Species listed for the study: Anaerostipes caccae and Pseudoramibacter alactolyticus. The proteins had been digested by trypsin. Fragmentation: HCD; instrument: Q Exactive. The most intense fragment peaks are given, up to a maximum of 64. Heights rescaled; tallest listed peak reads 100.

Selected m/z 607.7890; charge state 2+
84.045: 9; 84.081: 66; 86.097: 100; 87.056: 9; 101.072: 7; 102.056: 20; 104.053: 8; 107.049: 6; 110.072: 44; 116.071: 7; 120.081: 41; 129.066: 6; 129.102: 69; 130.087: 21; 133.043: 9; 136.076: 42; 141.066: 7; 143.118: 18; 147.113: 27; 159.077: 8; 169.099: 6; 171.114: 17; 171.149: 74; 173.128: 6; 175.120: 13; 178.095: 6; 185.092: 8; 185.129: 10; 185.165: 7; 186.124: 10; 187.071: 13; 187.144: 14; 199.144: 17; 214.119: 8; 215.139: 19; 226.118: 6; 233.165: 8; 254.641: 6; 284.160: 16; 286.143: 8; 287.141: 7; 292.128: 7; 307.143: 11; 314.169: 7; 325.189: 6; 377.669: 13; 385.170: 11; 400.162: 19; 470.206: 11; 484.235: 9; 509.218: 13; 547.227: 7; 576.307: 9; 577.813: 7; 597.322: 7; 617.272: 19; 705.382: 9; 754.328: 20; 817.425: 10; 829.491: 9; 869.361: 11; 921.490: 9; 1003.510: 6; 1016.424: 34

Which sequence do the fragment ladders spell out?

The precursor, m/z 607.7890 with charge state 2+, has neutral mass 1213.563 Da.

y series, C-terminal end first, starting from the mass of water plus a proton (19.018):
y1 147.113: +128.095 = K
y2 307.143: +160.030 = C(+57.02)
y3 470.206: +163.063 = Y
y4 617.272: +147.066 = F
y5 754.328: +137.056 = H
y6 869.361: +115.033 = D
y7 1016.424: +147.063 = F
MH+ minus the last y ion: 198.15 = maybe V + V

Sequence with mass gaps: (198.15 Da)FDHFYC(cam)K.

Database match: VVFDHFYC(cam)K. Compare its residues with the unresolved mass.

The gap of 198.15 is VV, calculated 198.137.
The whole peptide comes to 1213.559 Da, against 1213.563 measured.

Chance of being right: 0.99
Peak identities:
Imm-K-NH3	84.081
Imm-H	110.072
Imm-F	120.081
y1-H2O+	129.102
y1-NH3+	130.087
Imm-C(cam)	133.043
Imm-Y	136.076
y1+	147.113
a2+	171.149
b2+	199.144
y2+	307.143
y5++	377.669
internal FDH	400.162
y3+	470.206
internal FDHF	547.227
y4+	617.272
y5+	754.328
y6+	869.361
y7+	1016.424